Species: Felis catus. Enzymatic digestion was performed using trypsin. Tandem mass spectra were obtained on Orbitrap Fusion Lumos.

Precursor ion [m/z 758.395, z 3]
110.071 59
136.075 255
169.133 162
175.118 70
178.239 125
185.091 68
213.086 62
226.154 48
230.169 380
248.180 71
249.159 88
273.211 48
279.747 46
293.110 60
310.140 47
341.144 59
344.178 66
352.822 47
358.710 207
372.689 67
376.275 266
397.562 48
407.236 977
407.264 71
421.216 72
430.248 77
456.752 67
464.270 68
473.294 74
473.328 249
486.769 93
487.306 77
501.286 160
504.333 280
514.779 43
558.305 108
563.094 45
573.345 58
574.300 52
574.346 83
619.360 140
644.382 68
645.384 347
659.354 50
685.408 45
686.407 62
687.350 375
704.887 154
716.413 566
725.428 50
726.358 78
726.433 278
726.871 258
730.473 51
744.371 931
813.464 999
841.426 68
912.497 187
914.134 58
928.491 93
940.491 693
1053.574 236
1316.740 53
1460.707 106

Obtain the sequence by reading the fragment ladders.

Precursor m/z 758.395, charge 3+, neutral mass 2272.163 Da.

For the y series, read from the C-terminus and start from water plus a proton (19.018):
y1 376.275: +357.257 = K(+229.16)
y2 504.333: +128.058 = Q
y3 619.360: +115.027 = D
y4 716.413: +97.053 = P
y5 813.464: +97.051 = P
y6 928.491: +115.027 = D
What remains between the final y ion and the whole peptide (MH+)? 1344.68 = residues left unassigned

b series, N-terminal end first, starting from the mass of a proton (1.007):
b2 430.248: +429.241 = maybe A + E, after taking off the terminal +229.16; order not shown
b3 501.286: +71.038 = A
b4 558.305: +57.019 = G
b5 687.350: +129.045 = E
b6 744.371: +57.021 = G
b7 841.426: +97.055 = P
b8 940.491: +99.065 = V
b9 1053.574: +113.083 = L/I
b(n) 1460.707: +407.133 = residues left unassigned

Joining the ladders at b 1053.574 and y 928.491: 292.11 = maybe E + Y; order not shown

Partial sequence: [gap 429.241]AGEGPVL[gap 292.11]DPPDQK(tmt). Read L as L or I.

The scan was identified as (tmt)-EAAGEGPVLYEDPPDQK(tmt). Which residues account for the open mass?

The gap of 429.241 is (tmt)-EA, calculated 429.243.
The gap of 292.11 is YE, calculated 292.106.
Calculated mass 2272.163 Da; observed 2272.163 Da.

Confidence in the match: 99%
Fragment ions: imm(Y) 136.075, internal DP-CO 185.091, internal DP 213.086, tag ion 230.169, internal YE 293.110, internal DPP 310.140, internal PDQ 341.144, y4(2+) 358.710, y1 376.275, y5(2+) 407.236, b2 430.248, a3 473.294, y2-NH3 487.306, b3 501.286, y2 504.333, b4 558.305, y3 619.360, a5 659.354, b5 687.350, y4 716.413, b6-H2O 726.358, b6 744.371, y5 813.464, b7 841.426, a8 912.497, y6 928.491, b8 940.491, b9 1053.574, b12 1460.707